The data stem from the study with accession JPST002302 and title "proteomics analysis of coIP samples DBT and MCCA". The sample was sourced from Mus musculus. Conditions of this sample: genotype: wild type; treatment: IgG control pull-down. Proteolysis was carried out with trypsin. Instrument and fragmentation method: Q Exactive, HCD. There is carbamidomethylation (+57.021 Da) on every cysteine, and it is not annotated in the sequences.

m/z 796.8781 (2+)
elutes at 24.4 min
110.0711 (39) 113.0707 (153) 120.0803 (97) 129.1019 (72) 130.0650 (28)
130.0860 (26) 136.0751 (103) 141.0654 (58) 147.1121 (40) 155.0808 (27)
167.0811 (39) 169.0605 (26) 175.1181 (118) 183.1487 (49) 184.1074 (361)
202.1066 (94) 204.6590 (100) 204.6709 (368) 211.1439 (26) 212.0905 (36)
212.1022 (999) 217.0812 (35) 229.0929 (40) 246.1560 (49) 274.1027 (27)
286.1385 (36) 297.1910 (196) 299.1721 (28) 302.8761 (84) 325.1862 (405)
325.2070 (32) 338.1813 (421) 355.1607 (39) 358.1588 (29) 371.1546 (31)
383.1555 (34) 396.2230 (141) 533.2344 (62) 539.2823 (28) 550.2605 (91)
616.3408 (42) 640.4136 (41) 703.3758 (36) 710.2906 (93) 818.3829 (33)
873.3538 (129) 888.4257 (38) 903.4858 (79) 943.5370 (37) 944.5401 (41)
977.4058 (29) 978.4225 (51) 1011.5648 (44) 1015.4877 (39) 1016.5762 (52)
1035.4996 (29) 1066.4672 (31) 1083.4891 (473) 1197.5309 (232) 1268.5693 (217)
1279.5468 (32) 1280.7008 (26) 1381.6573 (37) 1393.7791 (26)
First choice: (+26.02)-NALANPLYCPDYR
Conf.: 90%
Close rivals: -
Calculated monoisotopic mass: 1591.7453 Da; Precursor mass error: -2.3 ppm; Explained intensity: 68%; Bonds covered: 10 of 12; Order not fixed by the main ion series: P6-L7, P10-D11
Interpreted peaks: a1 (113.0707); immonium Y (136.0751); b1 (141.0654); y1 (175.1181); internal PL-CO (183.1487); a2 (184.1074); internal PL (211.1439); b2 (212.1022); a3 (297.1910); internal LAN (299.1721); b3 (325.1862); y2 (338.1813); b4 (396.2230); y4-NH3 (533.2344); y4 (550.2605); b7-NH3 (703.3758); y5 (710.2906); y6 (873.3538); y8-NH3 (1066.4672); y8 (1083.4891); y9 (1197.5309); y10 (1268.5693); y11 (1381.6573)